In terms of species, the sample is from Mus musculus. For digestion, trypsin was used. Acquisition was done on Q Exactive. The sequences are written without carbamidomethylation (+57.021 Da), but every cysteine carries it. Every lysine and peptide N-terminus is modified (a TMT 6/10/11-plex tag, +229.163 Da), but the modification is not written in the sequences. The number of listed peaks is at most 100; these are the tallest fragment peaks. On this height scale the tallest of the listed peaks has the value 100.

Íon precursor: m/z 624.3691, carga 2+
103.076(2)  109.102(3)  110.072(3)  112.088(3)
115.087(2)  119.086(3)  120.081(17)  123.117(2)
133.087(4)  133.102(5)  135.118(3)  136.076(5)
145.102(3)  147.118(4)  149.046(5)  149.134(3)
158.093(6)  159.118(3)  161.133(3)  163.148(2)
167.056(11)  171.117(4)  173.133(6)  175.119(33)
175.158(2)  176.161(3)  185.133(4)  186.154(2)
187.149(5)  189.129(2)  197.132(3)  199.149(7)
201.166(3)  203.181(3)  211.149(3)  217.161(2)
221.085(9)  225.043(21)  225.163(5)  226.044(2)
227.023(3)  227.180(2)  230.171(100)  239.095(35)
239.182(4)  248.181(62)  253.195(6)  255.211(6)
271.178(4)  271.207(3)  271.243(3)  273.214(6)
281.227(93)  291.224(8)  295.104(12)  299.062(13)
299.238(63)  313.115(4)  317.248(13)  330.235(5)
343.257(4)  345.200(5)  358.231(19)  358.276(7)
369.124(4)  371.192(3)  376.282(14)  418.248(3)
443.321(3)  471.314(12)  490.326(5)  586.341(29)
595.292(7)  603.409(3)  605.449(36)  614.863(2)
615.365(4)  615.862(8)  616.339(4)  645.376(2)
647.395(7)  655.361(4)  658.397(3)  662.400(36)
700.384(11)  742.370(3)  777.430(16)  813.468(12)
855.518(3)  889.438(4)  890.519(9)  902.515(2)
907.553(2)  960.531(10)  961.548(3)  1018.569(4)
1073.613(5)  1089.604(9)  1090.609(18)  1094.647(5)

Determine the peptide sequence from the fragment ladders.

The precursor at m/z 624.3691, charge 2+, has a neutral mass of 1246.724 Da.

y ladder (C-terminus first), start = water + proton (19.018):
y1 175.119: +156.101 = R
y ion 662.400: +487.281 = a gap, left open
y ion 777.430: +115.030 = maybe D
y ion 890.519: +113.089 = L/I
Remaining mass between the last y ion and MH+: 357.21 = Q with the terminal +229.16

b ladder, starting at 1.007 for a proton, read from the N-terminus:
b1 358.231: +357.224 = Q with the terminal +229.16
b2 471.314: +113.083 = L/I
b3 586.341: +115.027 = maybe D
b4 700.384: +114.043 = N
b5 813.468: +113.084 = L/I
b6 960.531: +147.063 = F
b7 1073.613: +113.082 = L/I
Beyond the last b ion, up to the whole peptide (MH+, less water): 156.11 = R

From these steps alone: QL[gap 115.027]NLFLR. L stands for leucine or isoleucine, which have the same mass.

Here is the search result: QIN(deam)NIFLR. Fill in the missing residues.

The gap of 115.027 is N(deam), calculated 115.027.
Total: 1246.724 Da calculated, 1246.724 Da from the precursor.

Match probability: 99%
Fragment annotation: {"230.171": "cleaved tag", "662.400": "y5", "175.119": "y1", "586.341": "b3", "358.231": "b1", "120.081": "imm. F", "777.430": "y6", "813.468": "b5", "471.314": "b2", "700.384": "b4", "960.531": "b6", "890.519": "y7", "615.862": "precursor-17^2", "158.093": "y1-17", "330.235": "a1", "1073.613": "b7", "615.365": "precursor-18^2", "271.178": "y2-17", "418.248": "y3-17", "112.088": "imm. R-17", "443.321": "a2", "645.376": "y5-17"}